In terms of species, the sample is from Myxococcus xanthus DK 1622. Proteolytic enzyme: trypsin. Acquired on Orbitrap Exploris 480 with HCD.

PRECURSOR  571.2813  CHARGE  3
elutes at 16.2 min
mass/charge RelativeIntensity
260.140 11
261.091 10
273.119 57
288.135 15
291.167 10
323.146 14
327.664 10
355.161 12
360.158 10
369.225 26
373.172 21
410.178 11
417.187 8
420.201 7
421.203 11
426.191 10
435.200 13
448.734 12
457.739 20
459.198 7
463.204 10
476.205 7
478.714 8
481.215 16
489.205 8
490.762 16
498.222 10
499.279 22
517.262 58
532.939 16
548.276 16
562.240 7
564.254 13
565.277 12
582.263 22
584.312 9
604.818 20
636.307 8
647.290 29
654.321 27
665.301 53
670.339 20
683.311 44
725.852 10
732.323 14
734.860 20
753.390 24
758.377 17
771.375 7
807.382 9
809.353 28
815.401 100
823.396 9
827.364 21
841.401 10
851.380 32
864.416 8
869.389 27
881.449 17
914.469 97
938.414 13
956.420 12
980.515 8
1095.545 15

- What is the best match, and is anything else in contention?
  DKEMLDVQVHPEGSK 99%

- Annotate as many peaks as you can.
  517.262 y5 | 654.321 y6 | 753.390 y7 | 373.172 b3 | 604.818 y11++ | 734.860 y13++ | 670.339 y12++ | 881.449 y8 | 490.762 y9++ | 532.939 y14+++ | 548.276 y10++ | 1095.545 y10 | 732.323 b6 | 355.161 b3-H2O | 565.277 p-H2O+++ | 327.664 y6++ | 360.158 internal MLD | 291.167 y3 | 725.852 y13-H2O++ | 489.205 internal EMLD | 636.307 y6-H2O | 864.416 y8-NH3 | 980.515 y9
Probably co-isolated: LLVGSSNTPPR, 2+, precursor 570.82. Ions: 369.225 y3 | 584.312 y5 | 758.377 y7 | 815.401 y8 | 914.469 y9